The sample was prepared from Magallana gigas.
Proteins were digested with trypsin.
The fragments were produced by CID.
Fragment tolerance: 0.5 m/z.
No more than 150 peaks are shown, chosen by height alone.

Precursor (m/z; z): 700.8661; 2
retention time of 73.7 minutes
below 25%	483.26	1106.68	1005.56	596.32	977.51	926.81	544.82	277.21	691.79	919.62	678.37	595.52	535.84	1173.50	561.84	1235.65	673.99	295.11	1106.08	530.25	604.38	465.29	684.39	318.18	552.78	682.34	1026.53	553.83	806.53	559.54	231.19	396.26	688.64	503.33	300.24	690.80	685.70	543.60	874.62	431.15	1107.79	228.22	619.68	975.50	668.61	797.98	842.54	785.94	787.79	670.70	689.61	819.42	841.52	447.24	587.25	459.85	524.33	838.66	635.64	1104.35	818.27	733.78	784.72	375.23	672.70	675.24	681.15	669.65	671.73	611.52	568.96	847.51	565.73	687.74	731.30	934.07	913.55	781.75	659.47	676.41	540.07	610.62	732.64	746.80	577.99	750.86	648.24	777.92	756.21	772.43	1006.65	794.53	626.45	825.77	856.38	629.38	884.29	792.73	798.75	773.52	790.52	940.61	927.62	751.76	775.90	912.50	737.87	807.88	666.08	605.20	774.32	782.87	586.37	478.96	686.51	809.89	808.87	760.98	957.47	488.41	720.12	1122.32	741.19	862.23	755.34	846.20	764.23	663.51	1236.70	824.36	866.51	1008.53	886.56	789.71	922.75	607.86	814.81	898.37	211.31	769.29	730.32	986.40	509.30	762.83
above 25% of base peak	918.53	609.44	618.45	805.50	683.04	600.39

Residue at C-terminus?
It is phenylalanine (F).

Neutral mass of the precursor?
The m/z less the proton mass (1.00728), all multiplied by 2, is 1399.718 Da.

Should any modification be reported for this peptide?
Negative.

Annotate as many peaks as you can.
295.11 is y2 | 396.26 is y3 | 483.26 is y4 | 596.32 is y5 | 1026.53 is y9 | 1173.50 is y10 | 228.22 is b2 | 375.23 is b3 | 805.50 is b7 | 918.53 is b8 | 1005.56 is b9 | 1106.68 is b10 | 1235.65 is b11 | 618.45 is b11^2 | 277.21 is y2-18 | 465.29 is y4-18 | 544.82 is b10-18^2 | 609.44 is b11-18^2 | 678.37 is a6 | 977.51 is a9 | 691.79 is precursor-18^2 | 806.53 is b7 iso1 | 919.62 is b8 iso1 | 1006.65 is b9 iso1 | 1107.79 is b10 iso1 | 1236.70 is b11 iso1

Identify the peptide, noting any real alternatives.
ARFPSFVISTEF [0.99]